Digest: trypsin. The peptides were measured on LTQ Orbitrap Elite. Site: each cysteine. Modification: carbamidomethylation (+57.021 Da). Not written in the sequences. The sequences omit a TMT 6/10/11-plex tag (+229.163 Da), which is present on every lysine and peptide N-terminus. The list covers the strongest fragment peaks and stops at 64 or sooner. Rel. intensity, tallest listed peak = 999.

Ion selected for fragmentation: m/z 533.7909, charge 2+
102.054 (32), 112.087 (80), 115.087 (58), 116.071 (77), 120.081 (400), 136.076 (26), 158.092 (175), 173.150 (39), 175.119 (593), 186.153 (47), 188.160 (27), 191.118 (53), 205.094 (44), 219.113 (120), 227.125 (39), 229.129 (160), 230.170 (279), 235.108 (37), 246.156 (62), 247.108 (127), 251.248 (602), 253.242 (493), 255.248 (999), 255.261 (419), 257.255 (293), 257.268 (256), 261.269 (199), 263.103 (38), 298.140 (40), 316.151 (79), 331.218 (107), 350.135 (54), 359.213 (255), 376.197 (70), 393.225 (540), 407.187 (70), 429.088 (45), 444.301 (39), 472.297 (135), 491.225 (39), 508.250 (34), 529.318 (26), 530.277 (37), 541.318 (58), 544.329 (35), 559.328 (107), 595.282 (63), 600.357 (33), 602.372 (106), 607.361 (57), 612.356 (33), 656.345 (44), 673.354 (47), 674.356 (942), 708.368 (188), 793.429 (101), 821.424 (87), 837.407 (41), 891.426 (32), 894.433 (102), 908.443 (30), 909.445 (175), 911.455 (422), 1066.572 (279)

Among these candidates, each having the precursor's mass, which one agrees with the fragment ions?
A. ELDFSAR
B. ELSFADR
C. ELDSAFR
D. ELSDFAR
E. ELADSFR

Answer: D

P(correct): 99%
Peaks accounted for: 175.119 [y(1)], 246.156 [y(2)], 393.225 [y(3)], 508.250 [y(4)], 595.282 [y(5)], 708.368 [y(6)], 359.213 [b(1)], 472.297 [b(2)], 559.328 [b(3)], 674.356 [b(4)], 821.424 [b(5)], 158.092 [y(1)-NH3], 229.129 [y(2)-NH3], 376.197 [y(3)-NH3], 491.225 [y(4)-NH3], 541.318 [b(3)-H2O], 656.345 [b(4)-H2O], 331.218 [a(1)], 444.301 [a(2)], 793.429 [a(5)], 1066.572 [prec], 191.118 [FA-CO internal], 219.113 [FA internal], 235.108 [DF-CO internal], 263.103 [DF internal], 298.140 [LSD-H2O internal], 316.151 [LSD internal], 350.135 [SDF internal], 102.054 [Imm-E], 112.087 [Imm-R-NH3], 120.081 [Imm-F], 230.170 [cleaved tag]